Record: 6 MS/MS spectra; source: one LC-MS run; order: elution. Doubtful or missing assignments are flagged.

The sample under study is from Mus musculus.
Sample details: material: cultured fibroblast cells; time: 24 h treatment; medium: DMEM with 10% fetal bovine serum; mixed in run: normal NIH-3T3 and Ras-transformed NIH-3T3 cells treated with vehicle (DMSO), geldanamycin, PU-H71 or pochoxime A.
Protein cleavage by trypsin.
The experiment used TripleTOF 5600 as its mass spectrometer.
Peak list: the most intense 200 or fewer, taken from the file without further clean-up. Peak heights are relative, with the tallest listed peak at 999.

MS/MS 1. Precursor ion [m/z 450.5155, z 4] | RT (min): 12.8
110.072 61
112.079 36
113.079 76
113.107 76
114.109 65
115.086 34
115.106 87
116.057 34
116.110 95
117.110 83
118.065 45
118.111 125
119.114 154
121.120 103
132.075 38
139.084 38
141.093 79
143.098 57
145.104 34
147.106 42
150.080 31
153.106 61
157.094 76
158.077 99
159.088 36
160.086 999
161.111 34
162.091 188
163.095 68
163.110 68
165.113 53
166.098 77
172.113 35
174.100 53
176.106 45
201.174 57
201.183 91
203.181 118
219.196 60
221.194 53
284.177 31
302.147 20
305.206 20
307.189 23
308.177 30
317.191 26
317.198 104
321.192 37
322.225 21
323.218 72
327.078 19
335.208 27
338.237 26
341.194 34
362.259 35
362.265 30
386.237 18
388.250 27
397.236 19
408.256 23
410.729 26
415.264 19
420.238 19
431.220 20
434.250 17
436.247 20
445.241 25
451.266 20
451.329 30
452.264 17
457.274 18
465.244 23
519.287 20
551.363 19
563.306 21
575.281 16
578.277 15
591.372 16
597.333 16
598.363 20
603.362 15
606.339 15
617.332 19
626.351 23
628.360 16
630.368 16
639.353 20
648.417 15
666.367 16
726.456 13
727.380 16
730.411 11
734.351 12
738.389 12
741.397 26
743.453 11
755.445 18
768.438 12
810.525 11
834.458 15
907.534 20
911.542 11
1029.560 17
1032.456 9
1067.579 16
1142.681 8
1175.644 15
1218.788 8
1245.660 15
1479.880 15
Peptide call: unassigned

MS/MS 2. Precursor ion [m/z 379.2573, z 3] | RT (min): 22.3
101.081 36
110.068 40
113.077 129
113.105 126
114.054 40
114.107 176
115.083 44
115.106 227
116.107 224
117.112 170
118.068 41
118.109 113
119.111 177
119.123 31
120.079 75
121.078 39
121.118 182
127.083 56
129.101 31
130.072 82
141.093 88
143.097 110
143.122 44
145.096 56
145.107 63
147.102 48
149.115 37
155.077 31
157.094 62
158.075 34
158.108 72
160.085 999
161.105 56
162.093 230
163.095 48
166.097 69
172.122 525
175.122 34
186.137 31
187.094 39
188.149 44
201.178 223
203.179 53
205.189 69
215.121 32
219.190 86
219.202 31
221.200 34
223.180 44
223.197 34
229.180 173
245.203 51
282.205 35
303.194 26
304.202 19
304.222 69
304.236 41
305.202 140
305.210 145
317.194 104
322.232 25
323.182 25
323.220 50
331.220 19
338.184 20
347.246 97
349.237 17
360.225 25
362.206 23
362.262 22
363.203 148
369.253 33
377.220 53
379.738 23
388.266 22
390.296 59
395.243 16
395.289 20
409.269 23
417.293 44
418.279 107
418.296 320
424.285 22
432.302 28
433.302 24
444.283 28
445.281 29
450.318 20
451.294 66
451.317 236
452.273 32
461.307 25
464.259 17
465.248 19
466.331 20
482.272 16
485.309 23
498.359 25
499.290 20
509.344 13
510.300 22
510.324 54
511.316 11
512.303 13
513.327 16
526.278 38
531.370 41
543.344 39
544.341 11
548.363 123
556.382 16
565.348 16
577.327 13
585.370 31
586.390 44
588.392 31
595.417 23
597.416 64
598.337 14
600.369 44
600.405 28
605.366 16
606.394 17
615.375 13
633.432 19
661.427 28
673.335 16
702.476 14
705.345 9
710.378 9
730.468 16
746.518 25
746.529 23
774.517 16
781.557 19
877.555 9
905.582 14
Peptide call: none found

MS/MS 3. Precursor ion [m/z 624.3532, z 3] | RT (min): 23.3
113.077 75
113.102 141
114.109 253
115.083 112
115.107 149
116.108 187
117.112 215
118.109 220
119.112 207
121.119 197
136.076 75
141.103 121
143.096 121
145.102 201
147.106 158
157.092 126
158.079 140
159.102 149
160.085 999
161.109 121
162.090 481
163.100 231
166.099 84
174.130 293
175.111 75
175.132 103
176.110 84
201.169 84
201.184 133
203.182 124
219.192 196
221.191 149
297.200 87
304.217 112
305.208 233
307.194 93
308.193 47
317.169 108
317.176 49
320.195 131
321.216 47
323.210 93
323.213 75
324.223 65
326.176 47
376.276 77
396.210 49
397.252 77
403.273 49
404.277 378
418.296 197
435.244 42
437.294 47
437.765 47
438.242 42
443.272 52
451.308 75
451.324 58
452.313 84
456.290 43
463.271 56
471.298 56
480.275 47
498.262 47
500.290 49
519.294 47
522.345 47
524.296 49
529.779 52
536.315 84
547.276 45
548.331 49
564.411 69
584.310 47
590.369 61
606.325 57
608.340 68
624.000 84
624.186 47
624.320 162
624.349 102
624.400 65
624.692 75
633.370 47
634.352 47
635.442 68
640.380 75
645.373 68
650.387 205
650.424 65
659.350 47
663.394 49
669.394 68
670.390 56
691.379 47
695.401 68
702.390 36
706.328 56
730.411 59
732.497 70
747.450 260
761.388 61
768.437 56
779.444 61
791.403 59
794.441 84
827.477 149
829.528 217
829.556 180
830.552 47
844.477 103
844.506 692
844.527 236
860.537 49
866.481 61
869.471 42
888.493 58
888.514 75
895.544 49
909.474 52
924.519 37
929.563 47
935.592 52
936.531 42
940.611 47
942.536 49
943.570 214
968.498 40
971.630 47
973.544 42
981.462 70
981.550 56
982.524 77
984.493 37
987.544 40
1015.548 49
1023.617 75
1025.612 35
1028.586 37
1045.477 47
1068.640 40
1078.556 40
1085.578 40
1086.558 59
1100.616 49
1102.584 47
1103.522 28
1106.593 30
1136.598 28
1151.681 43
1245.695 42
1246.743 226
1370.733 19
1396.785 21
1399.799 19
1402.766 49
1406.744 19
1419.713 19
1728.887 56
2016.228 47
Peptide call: not identified

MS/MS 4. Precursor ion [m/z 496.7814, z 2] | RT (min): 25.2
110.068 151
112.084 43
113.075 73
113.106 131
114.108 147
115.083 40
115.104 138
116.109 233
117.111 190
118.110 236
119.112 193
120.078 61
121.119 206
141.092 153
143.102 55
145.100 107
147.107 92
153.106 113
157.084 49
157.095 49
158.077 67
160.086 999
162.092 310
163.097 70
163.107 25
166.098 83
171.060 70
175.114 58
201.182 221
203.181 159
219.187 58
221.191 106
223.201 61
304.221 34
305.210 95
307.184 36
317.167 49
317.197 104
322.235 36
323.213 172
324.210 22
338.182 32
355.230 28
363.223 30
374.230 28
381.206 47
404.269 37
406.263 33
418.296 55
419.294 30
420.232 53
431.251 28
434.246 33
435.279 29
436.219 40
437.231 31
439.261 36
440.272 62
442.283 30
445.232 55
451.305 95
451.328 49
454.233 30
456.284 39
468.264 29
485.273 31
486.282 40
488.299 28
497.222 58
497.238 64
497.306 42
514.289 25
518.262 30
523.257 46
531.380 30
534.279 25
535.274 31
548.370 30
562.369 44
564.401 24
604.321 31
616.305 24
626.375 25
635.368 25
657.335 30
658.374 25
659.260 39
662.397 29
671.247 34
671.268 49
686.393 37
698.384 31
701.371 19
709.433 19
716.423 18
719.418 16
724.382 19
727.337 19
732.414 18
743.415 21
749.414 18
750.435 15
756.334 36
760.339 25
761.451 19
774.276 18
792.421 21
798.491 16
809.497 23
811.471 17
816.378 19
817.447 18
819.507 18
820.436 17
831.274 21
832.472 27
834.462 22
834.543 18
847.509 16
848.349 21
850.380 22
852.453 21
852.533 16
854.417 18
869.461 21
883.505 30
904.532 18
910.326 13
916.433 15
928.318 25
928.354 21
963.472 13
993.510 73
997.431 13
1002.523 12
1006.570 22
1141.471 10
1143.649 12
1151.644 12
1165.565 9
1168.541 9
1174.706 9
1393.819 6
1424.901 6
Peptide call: no reliable match

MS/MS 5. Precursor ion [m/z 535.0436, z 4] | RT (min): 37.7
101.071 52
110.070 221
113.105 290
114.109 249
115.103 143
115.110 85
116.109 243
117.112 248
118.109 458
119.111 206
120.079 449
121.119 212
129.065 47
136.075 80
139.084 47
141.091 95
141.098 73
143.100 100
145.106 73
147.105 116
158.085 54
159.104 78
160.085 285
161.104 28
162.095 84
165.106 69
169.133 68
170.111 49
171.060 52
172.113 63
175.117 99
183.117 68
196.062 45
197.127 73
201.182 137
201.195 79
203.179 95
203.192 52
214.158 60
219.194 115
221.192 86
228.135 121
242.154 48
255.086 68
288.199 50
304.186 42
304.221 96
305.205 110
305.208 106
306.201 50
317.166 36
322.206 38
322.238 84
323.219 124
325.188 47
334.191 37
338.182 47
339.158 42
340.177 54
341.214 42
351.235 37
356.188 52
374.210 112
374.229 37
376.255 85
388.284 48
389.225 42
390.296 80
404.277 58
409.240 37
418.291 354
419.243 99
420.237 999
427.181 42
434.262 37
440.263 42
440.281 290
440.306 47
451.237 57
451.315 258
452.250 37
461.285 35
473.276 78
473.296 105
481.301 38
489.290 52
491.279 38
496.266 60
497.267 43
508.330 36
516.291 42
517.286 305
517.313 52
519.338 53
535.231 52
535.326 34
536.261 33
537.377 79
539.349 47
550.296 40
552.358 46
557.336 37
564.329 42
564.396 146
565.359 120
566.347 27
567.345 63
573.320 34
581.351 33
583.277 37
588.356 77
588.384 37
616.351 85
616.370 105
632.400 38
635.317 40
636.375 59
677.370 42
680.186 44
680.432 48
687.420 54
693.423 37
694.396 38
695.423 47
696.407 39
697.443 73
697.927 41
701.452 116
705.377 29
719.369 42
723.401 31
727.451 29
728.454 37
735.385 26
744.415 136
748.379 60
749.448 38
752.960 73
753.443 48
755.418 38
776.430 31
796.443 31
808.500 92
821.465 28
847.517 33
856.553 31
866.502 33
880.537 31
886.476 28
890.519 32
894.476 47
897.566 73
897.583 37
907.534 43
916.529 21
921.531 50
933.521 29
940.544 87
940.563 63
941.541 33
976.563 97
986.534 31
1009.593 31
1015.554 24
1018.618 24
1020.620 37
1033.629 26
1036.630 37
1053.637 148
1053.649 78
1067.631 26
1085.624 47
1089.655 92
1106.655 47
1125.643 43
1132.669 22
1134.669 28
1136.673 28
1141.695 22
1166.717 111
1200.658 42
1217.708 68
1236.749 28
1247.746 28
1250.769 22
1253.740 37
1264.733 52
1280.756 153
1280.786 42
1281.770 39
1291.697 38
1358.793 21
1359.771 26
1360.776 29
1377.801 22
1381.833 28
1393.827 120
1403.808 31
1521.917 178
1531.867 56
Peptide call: no peptide assigned

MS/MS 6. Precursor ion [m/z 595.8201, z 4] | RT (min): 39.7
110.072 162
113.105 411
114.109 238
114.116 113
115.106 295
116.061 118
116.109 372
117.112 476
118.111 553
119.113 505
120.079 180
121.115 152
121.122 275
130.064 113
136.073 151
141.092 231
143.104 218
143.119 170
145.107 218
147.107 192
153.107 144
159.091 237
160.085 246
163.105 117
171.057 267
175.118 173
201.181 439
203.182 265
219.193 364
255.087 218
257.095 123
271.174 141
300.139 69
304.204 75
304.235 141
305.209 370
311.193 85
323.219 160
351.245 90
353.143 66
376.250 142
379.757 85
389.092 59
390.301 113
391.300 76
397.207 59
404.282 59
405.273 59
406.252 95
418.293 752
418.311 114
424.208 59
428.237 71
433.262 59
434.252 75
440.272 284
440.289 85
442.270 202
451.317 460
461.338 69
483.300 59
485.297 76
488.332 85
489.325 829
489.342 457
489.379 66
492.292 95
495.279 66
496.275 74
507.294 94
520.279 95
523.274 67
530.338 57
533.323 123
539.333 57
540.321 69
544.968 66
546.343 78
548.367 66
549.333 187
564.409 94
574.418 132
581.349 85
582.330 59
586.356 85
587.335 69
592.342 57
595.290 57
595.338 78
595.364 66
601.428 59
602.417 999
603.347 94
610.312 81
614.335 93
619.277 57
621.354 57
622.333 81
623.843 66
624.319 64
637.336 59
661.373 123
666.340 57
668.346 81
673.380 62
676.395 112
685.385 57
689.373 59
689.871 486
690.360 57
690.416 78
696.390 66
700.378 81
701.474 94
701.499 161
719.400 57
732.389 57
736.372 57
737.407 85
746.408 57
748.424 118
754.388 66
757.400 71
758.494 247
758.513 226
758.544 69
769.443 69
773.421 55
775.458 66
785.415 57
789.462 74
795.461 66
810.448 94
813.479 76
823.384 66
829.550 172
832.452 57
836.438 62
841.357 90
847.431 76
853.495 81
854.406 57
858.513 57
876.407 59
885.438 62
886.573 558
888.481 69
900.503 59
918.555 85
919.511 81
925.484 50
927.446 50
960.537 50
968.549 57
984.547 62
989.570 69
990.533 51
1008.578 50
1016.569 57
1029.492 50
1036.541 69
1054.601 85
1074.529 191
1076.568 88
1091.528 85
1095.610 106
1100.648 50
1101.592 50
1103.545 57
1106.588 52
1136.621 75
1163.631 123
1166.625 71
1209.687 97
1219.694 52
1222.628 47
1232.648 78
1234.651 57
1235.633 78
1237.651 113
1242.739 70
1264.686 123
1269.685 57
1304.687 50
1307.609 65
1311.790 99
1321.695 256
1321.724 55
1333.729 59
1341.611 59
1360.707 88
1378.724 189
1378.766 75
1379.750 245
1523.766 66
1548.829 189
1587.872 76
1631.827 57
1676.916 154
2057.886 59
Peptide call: not identified